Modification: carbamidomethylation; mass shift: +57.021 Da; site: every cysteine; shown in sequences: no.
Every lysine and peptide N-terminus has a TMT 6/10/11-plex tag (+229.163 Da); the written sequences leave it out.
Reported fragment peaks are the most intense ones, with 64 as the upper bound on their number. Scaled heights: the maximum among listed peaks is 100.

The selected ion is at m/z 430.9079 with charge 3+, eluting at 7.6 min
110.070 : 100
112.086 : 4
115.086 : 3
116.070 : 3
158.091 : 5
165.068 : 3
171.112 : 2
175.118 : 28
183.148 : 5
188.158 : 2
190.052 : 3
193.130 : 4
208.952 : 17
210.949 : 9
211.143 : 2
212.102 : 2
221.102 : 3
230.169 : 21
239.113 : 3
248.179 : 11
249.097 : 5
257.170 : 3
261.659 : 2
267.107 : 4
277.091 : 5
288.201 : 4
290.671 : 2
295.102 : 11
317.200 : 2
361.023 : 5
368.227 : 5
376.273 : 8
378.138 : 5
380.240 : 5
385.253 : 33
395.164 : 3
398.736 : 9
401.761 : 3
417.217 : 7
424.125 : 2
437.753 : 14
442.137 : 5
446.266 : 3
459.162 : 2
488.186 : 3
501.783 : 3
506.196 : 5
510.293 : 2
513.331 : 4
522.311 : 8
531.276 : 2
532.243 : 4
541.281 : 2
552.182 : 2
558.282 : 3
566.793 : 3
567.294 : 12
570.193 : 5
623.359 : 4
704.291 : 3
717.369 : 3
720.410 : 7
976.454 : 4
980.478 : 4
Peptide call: KGDDQNR [90%]
Theoretical neutral mass: 1289.7094 Da
Mass error: -5.8 ppm
Explained intensity: 20%
Bond coverage: 5 of 6
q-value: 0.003
Peak annotations: y1 (175.118); cleaved tag (230.169); b4^2 (437.753); y3 (417.217); y1-NH3 (158.091); b3^2 (380.240); imm(R-NH3) (112.086); y4 (532.243); b5^2 (501.783); y6 (704.291)

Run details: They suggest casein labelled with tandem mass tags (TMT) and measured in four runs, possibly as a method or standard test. Protein cleavage by trypsin. The technique used to fragment the peptides was HCD.